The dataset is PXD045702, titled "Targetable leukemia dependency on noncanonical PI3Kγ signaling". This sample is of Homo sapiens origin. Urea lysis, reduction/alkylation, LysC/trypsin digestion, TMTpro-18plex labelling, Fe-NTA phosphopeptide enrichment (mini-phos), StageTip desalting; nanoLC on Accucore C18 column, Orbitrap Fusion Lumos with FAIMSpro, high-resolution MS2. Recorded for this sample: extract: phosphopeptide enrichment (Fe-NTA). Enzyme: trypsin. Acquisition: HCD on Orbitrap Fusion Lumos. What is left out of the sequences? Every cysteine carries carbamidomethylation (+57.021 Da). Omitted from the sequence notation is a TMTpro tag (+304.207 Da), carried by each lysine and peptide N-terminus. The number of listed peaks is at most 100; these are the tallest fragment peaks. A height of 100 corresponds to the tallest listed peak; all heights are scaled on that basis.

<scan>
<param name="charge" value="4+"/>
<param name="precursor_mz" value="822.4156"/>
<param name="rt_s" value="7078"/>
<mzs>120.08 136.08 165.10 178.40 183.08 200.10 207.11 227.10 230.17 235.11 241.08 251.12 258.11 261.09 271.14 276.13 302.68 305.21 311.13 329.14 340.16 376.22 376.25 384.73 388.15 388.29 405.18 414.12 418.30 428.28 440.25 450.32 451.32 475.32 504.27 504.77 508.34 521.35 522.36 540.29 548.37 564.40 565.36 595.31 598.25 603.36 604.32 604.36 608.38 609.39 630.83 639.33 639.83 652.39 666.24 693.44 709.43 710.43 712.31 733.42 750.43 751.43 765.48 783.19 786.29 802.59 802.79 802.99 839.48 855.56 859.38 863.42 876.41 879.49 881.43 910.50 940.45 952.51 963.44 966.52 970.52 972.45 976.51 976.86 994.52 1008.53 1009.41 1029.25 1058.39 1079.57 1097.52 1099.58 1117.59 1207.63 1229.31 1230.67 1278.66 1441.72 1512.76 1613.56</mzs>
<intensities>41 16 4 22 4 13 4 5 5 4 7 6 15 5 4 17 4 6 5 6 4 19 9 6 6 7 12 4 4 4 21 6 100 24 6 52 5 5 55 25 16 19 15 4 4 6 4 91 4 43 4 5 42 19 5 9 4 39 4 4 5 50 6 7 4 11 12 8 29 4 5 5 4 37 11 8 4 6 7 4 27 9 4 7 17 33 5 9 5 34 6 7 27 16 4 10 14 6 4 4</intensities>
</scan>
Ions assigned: y1 +K = 451.32, y2 +A = 522.36, y3 +S = 609.39, y4 +T = 710.43, y5 +E = 839.48, y6 +M = 970.52, y7 +F = 1117.59, y8 +L = 1230.67, b1 +A = 376.25, b2 +V = 475.32, b3 +E = 604.36, b4 +F = 751.43, b5 +Q = 879.49, b6 +E = 1008.53, b7 +A = 1079.57, b8 +Q = 1207.63, b9 +A = 1278.66, b10 +Y = 1441.72, b11 +A = 1512.76, y6-H2O = 952.51, y7-H2O = 1099.58, b4-H2O = 733.42, AQ internal = 200.10, AY-CO internal = 207.11, AY internal = 235.11, QE internal = 258.11, ME internal = 261.09, AQA internal = 271.14, FQ internal = 276.13, QEA-H2O internal = 311.13, QEA internal = 329.14, EFQ internal = 405.18, imm. F = 120.08, imm. Y = 136.08, cleaved tag = 305.21
Assignment: AVEFQEAQAYADDNSLLFMETSAK
Estimated probability: 99%
Modified residues: only the fixed ones
Formula: C133[13C]14H226N30[15N]4O48S
Calculated monoisotopic mass: 3285.6361 Da
Mass error: -0.8 ppm
Intensity explained: 59%
Bonds covered: 19 of 23
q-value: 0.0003
Source protein: Ras-related protein Rab-5C (RAB5C, P51148)
Location: 143-166
Organism: Homo sapiens
Neutral mass: 3285.633 Da